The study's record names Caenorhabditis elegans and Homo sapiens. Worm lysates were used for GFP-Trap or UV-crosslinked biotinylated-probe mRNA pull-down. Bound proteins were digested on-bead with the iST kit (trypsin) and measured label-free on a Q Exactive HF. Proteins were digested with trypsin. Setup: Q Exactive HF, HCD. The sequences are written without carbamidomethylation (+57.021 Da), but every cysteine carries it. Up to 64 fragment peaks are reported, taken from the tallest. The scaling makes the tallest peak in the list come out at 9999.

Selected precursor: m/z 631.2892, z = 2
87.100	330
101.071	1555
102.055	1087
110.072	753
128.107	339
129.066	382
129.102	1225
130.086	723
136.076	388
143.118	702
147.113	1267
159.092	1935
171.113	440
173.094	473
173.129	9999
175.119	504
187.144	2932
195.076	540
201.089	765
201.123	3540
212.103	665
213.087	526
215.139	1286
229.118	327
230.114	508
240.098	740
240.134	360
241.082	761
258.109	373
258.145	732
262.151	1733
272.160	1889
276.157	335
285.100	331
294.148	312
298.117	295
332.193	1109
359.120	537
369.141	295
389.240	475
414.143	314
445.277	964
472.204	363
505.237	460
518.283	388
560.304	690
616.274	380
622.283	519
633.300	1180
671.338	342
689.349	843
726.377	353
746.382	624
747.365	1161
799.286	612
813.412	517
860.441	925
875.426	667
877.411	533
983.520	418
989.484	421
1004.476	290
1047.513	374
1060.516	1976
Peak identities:
a1: 101.071
immonium E: 102.055
y1-H2O: 129.102
y1-NH3: 130.086
y1: 147.113
immonium W: 159.092
a2: 230.114
b2-H2O: 240.098
b2-NH3: 241.082
b2: 258.109
y2-NH3: 258.145
y3: 332.193
b3-H2O: 369.141
y4: 445.277
y5: 560.304
p-H2O++: 622.283
y6-H2O: 671.338
y6: 689.349
b6-H2O: 799.286
y7: 875.426
y8: 1004.476
Candidates:
  QEEWEDLGQK | 99%
Modifications: none; Formula: C54H80N14O21; Mass error: +1.3 ppm; Matched intensity: 29%; Cleavages seen: 7 of 9; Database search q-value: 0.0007